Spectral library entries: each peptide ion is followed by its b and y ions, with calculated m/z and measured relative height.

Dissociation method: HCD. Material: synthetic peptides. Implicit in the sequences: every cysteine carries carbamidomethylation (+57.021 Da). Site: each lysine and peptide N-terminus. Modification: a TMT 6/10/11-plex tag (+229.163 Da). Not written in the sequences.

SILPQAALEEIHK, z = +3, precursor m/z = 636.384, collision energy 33
```text
m=257.171 h=49 <y2^2+>,
m=313.713 h=15 <y3^2+>,
m=317.202 h=4 <b1>,
m=376.276 h=71 <y1>,
m=378.234 h=8 <y4^2+>,
m=430.286 h=14 <b2>,
m=442.756 h=8 <y5^2+>,
m=499.298 h=9 <y6^2+>,
m=513.335 h=100 <y2>,
m=534.816 h=4 <y7^2+>,
m=543.370 h=94 <b3>,
m=626.419 h=31 <y3>,
m=682.890 h=11 <y10^2+>,
m=755.461 h=27 <y4>,
m=766.438 h=4 <b12^2+>,
m=768.482 h=23 <b5>,
m=839.519 h=26 <b6>,
m=884.504 h=32 <y5>,
m=910.556 h=45 <b7>,
m=997.588 h=14 <y6>,
m=1023.640 h=11 <b8>,
m=1068.625 h=4 <y7>,
m=1139.662 h=4 <y8>,
m=1152.683 h=7 <b9>,
m=1281.725 h=18 <b10>,
m=1364.774 h=3 <y10>
```

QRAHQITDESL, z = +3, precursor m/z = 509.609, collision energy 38
```text
m=110.071 h=2 <immonium H>,
m=132.102 h=26 <y1>,
m=219.134 h=15 <y2>,
m=361.717 h=7 <b4^2+>,
m=425.746 h=31 <b5^2+>,
m=482.288 h=16 <b6^2+>,
m=514.330 h=1 <b2>,
m=532.812 h=10 <b7^2+>,
m=585.367 h=1 <b3>,
m=590.325 h=100 <b8^2+>,
m=654.847 h=33 <b9^2+>,
m=698.363 h=8 <b10^2+>,
m=722.426 h=2 <b4>,
m=850.484 h=2 <b5>
```

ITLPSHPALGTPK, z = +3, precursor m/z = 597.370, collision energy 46
```text
m=237.168 h=4 <y2^2+>,
m=316.202 h=4 <y4^2+>,
m=343.254 h=36 <b1>,
m=376.276 h=27 <y1>,
m=439.768 h=5 <b6^2+>,
m=444.302 h=76 <b2>,
m=473.328 h=100 <y2>,
m=488.295 h=1 <b7^2+>,
m=523.813 h=1 <b8^2+>,
m=557.386 h=79 <b3>,
m=574.376 h=6 <y3>,
m=631.398 h=20 <y4>,
m=654.439 h=8 <b4>,
m=741.471 h=41 <b5>,
m=744.482 h=10 <y5>,
m=815.519 h=5 <y6>,
m=878.530 h=3 <b6>,
m=912.572 h=3 <y7>
```

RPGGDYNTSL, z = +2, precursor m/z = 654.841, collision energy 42
```text
m=132.102 h=10 <y1>,
m=219.134 h=14 <y2>,
m=356.701 h=100 <b5^2+>,
m=386.271 h=13 <b1>,
m=438.232 h=7 <b6^2+>,
m=495.254 h=45 <b7^2+>,
m=545.778 h=9 <b8^2+>,
m=589.294 h=5 <b9^2+>,
m=597.367 h=2 <b4>,
m=712.394 h=22 <b5>,
m=875.457 h=4 <b6>,
m=923.411 h=1 <y9>,
m=989.500 h=11 <b7>,
m=1090.548 h=1 <b8>
```

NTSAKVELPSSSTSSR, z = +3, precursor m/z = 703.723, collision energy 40
```text
m=175.119 h=43 <y1>,
m=262.151 h=5 <y2>,
m=344.213 h=23 <b1>,
m=349.183 h=6 <y3>,
m=404.693 h=3 <y8^2+>,
m=445.261 h=12 <b2>,
m=450.231 h=4 <y4>,
m=480.798 h=32 <b5^2+>,
m=530.332 h=20 <b6^2+>,
m=532.293 h=13 <b3>,
m=537.263 h=6 <y5>,
m=594.853 h=100 <b7^2+>,
m=603.330 h=13 <b4>,
m=624.295 h=8 <y6>,
m=651.395 h=48 <b8^2+>,
m=699.922 h=4 <b9^2+>,
m=711.327 h=12 <y7>,
m=743.438 h=10 <b10^2+>,
m=753.920 h=6 <y12^2+>,
m=786.953 h=6 <b11^2+>,
m=789.438 h=6 <y13^2+>,
m=808.380 h=70 <y8>,
m=830.470 h=6 <b12^2+>,
m=832.954 h=7 <y14^2+>,
m=883.478 h=11 <y15^2+>,
m=921.464 h=34 <y9>,
m=924.509 h=2 <b14^2+>,
m=968.025 h=15 <b15^2+>,
m=1050.506 h=26 <y10>,
m=1059.656 h=3 <b6>,
m=1149.575 h=20 <y11>,
m=1188.699 h=6 <b7>,
m=1301.783 h=2 <b8>,
m=1506.833 h=2 <y12>
```

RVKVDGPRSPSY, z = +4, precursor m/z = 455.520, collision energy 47
```text
m=182.081 h=31 <y1>,
m=193.639 h=16 <b1^2+>,
m=269.113 h=7 <y2>,
m=352.903 h=100 <b5^3+>,
m=366.166 h=9 <y3>,
m=371.910 h=25 <b6^3+>,
m=404.261 h=10 <b7^3+>,
m=421.802 h=8 <b3^2+>,
m=485.340 h=26 <b2>,
m=528.850 h=48 <b5^2+>,
m=557.361 h=10 <b6^2+>,
m=605.887 h=19 <b7^2+>,
m=706.352 h=6 <y6>,
m=763.373 h=32 <y7>
```

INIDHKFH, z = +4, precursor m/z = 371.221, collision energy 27
```text
m=156.077 h=46 <y1>,
m=266.492 h=20 <y4^3+>,
m=303.145 h=20 <y2>,
m=304.835 h=5 <y5^3+>,
m=330.705 h=19 <y3^2+>,
m=342.529 h=5 <y6^3+>,
m=343.254 h=60 <b1>,
m=380.543 h=2 <y7^3+>,
m=393.913 h=9 <b6^3+>,
m=399.235 h=58 <y4^2+>,
m=411.737 h=6 <b5^2+>,
m=442.936 h=4 <b7^3+>,
m=456.748 h=73 <y5^2+>,
m=457.297 h=100 <b2>,
m=513.290 h=11 <y6^2+>,
m=570.381 h=9 <b3>,
m=660.403 h=9 <y3>,
m=685.408 h=13 <b4>
```

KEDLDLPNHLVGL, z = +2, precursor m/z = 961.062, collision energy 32
```text
m=538.335 h=5 <y5>,
m=586.850 h=13 <b6^2+>,
m=587.428 h=3 <b1>,
m=635.376 h=6 <b7^2+>,
m=692.398 h=33 <b8^2+>,
m=716.471 h=2 <b2>,
m=749.430 h=5 <y7>,
m=760.927 h=100 <b9^2+>,
m=817.469 h=49 <b10^2+>,
m=831.498 h=13 <b3>,
m=862.515 h=6 <y8>,
m=867.004 h=31 <b11^2+>,
m=895.514 h=8 <b12^2+>,
m=944.582 h=3 <b4>,
m=1059.609 h=31 <b5>,
m=1090.625 h=1 <y10>,
m=1172.693 h=19 <b6>,
m=1383.788 h=11 <b8>
```